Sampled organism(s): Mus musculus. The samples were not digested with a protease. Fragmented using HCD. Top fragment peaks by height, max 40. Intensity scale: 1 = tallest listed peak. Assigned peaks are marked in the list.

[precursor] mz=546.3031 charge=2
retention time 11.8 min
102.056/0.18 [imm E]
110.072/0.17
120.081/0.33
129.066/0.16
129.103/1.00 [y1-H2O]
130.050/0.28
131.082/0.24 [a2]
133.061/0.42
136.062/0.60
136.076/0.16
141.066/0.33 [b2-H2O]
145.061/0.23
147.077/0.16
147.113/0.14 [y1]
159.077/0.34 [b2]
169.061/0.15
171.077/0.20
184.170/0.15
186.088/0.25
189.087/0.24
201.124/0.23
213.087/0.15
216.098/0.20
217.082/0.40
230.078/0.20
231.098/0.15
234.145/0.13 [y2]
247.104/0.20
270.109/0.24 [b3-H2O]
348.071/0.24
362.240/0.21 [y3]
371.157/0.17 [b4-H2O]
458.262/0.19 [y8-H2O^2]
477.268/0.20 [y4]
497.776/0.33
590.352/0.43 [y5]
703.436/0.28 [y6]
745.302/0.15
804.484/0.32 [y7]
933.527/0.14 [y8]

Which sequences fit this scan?
GTETIIDKSK (0.99)

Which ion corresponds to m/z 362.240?
The m/z 362.240 peak is y3, meaning the last 3 residues (KSK), charge 1+.

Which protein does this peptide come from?
Hydroxymethylglutaryl-CoA synthase, mitochondrial (Hmgcs2, P54869), residues 130 to 139; number of other genes with the same peptide: 1.

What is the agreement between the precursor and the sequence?
Compared with the calculated m/z (546.3008), the error amounts to +4.2 ppm.

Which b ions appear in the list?
b2.